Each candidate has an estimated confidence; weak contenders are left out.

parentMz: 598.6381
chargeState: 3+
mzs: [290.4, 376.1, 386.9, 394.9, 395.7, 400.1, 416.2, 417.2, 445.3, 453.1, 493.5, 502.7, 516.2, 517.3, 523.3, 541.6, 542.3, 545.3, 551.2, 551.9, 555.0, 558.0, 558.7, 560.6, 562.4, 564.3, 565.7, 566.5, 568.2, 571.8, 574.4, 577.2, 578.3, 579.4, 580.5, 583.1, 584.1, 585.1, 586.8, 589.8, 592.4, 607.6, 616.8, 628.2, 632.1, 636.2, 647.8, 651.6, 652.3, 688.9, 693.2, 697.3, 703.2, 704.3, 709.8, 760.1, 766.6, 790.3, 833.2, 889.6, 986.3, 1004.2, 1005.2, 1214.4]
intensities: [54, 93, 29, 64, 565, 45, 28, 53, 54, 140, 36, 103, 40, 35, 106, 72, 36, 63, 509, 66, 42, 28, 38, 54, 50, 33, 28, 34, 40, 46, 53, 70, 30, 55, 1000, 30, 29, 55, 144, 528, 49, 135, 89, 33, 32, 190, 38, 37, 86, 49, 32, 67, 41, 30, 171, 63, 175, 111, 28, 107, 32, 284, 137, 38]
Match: (tmt)-EEGSQEDPIGM(ox)K(tmt)
Certainty: 0.99
Mass error: +0.3 ppm | Explained intensity: 55% | Bonds covered: 8 of 11 | Protein match: ARF guanine-nucleotide exchange factor 2 (GEA2, P39993) | Protein's organism: Saccharomyces cerevisiae | Measured neutral mass: 1792.892 Da | Stretches of unproven order: E1-G3, Q5-E6
Assigned peaks: 580.5 y3; 395.7 y5(2+); 551.2 b8(2+); 1004.2 b7; 636.2 b10(2+); 453.1 y6(2+); 1005.2 b7 isotope; 607.6 b9(2+); 790.3 y5; 523.3 y2; 502.7 b7(2+); 376.1 y1; 616.8 y9-17(2+) or y9-18(2+); 545.3 b3; 1214.4 b9; 632.1 b4; 693.2 y4

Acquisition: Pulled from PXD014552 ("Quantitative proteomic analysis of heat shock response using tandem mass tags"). This sample is of Saccharomyces cerevisiae origin. Recorded for this sample: run type: fraction series; method: TMT 2-plex, multinotch SPS-MS3, Orbitrap Fusion; fraction: fraction 9. Fragment m/z values are accurate only to about 0.5.